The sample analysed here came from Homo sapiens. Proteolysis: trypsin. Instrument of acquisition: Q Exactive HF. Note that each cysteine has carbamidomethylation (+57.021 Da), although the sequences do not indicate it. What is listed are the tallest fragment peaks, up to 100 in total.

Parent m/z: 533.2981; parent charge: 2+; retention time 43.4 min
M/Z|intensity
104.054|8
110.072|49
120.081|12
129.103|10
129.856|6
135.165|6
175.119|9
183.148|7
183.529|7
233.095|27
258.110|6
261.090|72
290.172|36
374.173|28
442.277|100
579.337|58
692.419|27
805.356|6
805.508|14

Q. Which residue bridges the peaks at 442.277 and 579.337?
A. The gap equals 137.060 and corresponds to histidine (H), which has a residue mass of 137.059.

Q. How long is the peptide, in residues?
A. Peptide length = 9 residues.

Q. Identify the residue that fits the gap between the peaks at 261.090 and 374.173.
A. gap=113.083; residue=leucine or isoleucine (L/I); residue mass=113.084

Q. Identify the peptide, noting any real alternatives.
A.
  MELLHPLGR 0.99

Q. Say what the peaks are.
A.
- 104.054: M immonium
- 110.072: H immonium
- 175.119: y1
- 233.095: a2
- 261.090: b2
- 290.172: y5++
- 374.173: b3
- 442.277: y4
- 579.337: y5
- 692.419: y6
- 805.508: y7

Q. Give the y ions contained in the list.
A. y1, y4, y5, y6 and y7.

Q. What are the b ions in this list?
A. b2 and b3.

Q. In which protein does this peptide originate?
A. Methylmalonyl-CoA epimerase, mitochondrial (MCEE, Q96PE7), residues 96 to 104.

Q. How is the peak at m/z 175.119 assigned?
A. The peak at m/z 175.119 is assigned to y1, which represents the last residue (R), charge 1+.